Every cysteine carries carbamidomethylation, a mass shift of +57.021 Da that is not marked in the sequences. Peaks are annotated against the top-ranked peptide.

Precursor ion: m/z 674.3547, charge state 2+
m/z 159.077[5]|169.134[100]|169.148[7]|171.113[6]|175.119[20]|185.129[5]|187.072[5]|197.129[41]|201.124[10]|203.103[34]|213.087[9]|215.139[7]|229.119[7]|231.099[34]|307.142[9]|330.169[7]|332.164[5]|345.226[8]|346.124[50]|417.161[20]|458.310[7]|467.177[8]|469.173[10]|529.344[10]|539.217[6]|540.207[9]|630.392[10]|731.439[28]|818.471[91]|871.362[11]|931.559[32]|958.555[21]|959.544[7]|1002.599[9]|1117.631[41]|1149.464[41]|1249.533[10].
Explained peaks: 175.119 (y1 +R), 345.226 (y3 +AV), 458.310 (y4 +I), 529.344 (y5 +A), 630.392 (y6 +T), 731.439 (y7 +T), 818.471 (y8 +S), 931.559 (y9 +L), 1002.599 (y10 +A), 1117.631 (y11 +D), 231.099 (b2 +TE), 346.124 (b3 +D), 417.161 (b4 +A), 213.087 (b2-H2O), 203.103 (a2), 159.077 (DA-CO internal), 171.113 (AV internal), 185.129 (AL internal), 187.072 (DA internal), 201.124 (LS internal)
Suggested sequence: TEDALSTTAIAVR
Match probability: 90%
Modifications: none
Mass error: -6.9 ppm
Intensity explained: 59%
Cleavages seen: 10 of 12
From protein: N-acetyltransferase domain-containing protein (THAPSDRAFT_20569, B8BSQ4)
Position in protein: 69-81
Order not shown by the fragments: T1-E2, A11-V12

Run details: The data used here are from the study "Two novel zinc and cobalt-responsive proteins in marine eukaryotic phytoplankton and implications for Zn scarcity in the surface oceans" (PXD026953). Experimental condition: organism: Thalassiosira pseudonana; strain: CCMP1335; material: whole cells; treatment: cobalt added (no zinc); time: log phase; medium: EDTA-buffered trace metal seawater medium. Digested with trypsin. MS/MS acquired on Q Exactive.